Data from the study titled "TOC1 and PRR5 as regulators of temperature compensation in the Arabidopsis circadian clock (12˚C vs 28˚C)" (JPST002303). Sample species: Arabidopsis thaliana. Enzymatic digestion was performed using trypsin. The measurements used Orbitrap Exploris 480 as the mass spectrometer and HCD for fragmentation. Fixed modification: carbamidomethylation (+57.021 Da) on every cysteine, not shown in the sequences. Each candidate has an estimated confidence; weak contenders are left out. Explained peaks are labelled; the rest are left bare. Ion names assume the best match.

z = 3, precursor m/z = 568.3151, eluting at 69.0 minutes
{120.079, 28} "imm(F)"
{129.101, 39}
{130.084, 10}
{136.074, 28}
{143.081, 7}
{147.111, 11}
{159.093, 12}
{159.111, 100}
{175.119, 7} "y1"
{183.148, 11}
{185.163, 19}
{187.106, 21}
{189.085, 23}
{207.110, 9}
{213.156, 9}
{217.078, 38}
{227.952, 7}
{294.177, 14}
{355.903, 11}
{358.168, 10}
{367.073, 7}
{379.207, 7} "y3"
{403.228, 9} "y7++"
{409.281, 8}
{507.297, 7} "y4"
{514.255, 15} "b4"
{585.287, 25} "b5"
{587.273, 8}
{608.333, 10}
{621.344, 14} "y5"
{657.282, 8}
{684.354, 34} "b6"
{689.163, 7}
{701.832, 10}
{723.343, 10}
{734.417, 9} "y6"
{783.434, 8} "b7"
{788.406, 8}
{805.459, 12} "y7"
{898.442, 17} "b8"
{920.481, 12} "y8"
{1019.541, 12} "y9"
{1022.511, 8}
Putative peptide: RIEDAVVDALNKGFR (high)
PTMs: none; Theoretical neutral mass: 1701.9162 Da; Mass error: +4.3 ppm; Bond coverage: 10 of 14; Residues the ladder does not order: R1-D4, G13-F14